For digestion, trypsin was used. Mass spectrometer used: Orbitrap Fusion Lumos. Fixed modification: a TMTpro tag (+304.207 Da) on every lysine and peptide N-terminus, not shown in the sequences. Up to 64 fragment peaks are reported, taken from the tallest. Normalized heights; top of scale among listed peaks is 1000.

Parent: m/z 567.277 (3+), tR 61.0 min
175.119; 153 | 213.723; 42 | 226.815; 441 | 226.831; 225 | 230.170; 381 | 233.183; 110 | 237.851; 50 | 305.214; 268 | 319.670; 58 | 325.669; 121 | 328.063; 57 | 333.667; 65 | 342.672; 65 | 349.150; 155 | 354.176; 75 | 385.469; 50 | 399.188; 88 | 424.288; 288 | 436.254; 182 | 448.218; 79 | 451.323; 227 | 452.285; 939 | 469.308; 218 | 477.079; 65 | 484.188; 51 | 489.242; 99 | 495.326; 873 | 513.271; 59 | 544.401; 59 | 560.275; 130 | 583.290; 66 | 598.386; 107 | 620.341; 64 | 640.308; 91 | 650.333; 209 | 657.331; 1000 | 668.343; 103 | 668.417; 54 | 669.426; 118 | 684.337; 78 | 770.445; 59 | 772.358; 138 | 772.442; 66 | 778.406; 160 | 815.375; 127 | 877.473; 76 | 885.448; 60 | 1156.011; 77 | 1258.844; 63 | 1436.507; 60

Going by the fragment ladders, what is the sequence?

The precursor, m/z 567.277 with charge state 3+, has neutral mass 1698.809 Da.

Reading from the C-terminal end, the y series starts at water plus a proton (19.018):
y1 175.119: +156.101 = R
y? 489.242: +314.123 = possibly Q + W
y? 560.275: +71.033 = A
y? 657.331: +97.056 = P
y? 772.358: +115.027 = D
y? 885.448: +113.090 = L/I
Subtracting the last y ion from MH+: 814.37 = residues left unassigned

b series, N-terminal residue first, counted from a proton (1.007):
b1 436.254: +435.247 = M with the terminal +304.21
b2 583.290: +147.036 = M(+15.99)
b3 684.337: +101.047 = T
b4 815.375: +131.038 = M

So far the sequence reads MM(ox)TMLDPA<314.123>R, with masses in place of the unread parts. L = Leu or Ile.

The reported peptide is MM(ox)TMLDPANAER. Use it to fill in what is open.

The gap of 314.123 is NAE, calculated 314.123.
The whole peptide comes to 1698.806 Da, against 1698.809 measured.

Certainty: high
Alternative assignments: MMTM(ox)LDPANAER (very low)
Peak identities for the leading candidate: y6 at 657.331, tag ion at 305.214, b1 at 436.254, y1 at 175.119, y7 at 772.358, y5 at 560.275, b4 at 815.375, y4 at 489.242, y6-NH3 at 640.308, b3 at 684.337, int(PANA) at 354.176, b2 at 583.290, b3-CH4SO at 620.341, y8 at 885.448